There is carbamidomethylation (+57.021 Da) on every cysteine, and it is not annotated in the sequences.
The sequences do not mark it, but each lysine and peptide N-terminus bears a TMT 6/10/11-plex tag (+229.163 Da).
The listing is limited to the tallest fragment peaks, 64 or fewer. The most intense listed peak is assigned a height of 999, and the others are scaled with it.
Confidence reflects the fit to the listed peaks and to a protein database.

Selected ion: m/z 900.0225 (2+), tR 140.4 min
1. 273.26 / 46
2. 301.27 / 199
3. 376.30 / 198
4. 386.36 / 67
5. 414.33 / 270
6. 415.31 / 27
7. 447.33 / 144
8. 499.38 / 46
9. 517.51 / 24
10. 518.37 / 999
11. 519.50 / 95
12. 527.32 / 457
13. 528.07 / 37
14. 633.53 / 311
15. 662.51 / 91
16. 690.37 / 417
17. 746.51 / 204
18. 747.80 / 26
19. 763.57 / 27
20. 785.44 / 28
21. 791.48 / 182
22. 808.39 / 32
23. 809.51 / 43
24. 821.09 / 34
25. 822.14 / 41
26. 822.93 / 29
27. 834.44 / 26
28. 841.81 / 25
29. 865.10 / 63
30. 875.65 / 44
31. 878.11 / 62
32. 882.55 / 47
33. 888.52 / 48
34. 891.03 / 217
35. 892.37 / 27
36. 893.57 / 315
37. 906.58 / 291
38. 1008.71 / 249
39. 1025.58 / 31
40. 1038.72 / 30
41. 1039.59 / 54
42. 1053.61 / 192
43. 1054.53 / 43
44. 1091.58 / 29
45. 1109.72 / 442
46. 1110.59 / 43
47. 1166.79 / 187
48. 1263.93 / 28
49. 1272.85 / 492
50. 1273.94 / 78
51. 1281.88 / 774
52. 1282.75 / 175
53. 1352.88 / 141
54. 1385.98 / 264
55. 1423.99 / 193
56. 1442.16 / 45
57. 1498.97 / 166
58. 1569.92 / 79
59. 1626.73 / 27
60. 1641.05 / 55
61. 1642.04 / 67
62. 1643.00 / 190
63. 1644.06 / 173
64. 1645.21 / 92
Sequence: ALLYTDFIDAAK
Certainty: high, 99%
Elemental formula: C79[13C]8H137N15[15N]2O23
Calculated mass: 1798.0282 Da
Matched intensity: 86%
Bond coverage: 11 of 11
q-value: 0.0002
Taxon: Paratrimastix pyriformis
Measured neutral mass: 1798.030 Da
Residues the ladder does not order: none
Ions assigned: 518.37 y3, 1281.88 b9, 1272.85 y9, 527.32 b3, 1109.72 y8, 690.37 b4, 893.57 y6, 633.53 y4, 906.58 b6, 414.33 b2, 1385.98 y10, 1008.71 y7, 891.03 precursor-H2O(2+), 746.51 y5, 301.27 b1, 376.30 y1, 1423.99 b11, 1053.61 b7, 1166.79 b8, 791.48 b5, 1282.75 b9 isotope, 1498.97 y11, 447.33 y2, 1352.88 b10, 519.50 y3 isotope, 662.51 a4, 1273.94 y9 isotope, 386.36 a2, 888.52 b6-H2O, 499.38 a3, 273.26 a1, 875.65 y6-H2O, 1054.53 b7 isotope, 1110.59 y8 isotope, 1025.58 a7, 1091.58 y8-H2O, 1263.93 b9-H2O, 763.57 a5, 415.31 b2 isotope

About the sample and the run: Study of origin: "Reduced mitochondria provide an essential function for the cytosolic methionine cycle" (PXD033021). Sample organism: Paratrimastix pyriformis. The digesting enzyme was trypsin. Instrument: Orbitrap Fusion, CID. MS2 resolution: low (0.5 m/z tolerance).